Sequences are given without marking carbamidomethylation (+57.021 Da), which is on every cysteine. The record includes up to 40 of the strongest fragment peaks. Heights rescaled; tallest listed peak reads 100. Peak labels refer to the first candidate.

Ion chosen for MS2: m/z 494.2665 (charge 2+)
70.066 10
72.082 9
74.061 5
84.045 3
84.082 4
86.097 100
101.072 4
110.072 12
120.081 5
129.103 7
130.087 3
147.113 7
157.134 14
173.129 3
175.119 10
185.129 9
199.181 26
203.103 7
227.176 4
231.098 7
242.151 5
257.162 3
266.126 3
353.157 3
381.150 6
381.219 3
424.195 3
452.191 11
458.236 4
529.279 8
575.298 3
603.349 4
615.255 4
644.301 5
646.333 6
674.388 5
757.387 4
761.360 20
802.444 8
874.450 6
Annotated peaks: 86.10 immonium L/I | 199.18 a(2) | 761.36 y(7) | 110.07 immonium H | 147.11 y(1) | 129.10 y(1)-H2O | 646.33 y(6) | 874.45 y(8) | 381.15 internal DAGH | 84.08 immonium K-NH3 | 227.18 b(2) | 130.09 y(1)-NH3 | 266.13 internal AGH | 575.30 y(5)
Call: LLDAGHAYK (near certain)
Formula: C45H70N12O13
Calculated monoisotopic mass: 986.5185 Da
Error: -0.1 ppm
Matched intensity: 57%
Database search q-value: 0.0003
Observed mass: 986.518 Da
Order not fixed by the main ion series: G5-Y8

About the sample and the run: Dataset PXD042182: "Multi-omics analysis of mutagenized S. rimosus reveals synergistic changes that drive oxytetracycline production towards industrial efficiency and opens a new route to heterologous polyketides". This sample is of Streptomyces rimosus subsp. rimosus origin. Recorded for this sample: material: cells. Protease used: trypsin. The mass spectrometer used for acquisition was Q Exactive HF. Processing: isotope clusters collapsed and converted to charge 1; other peaks left as measured.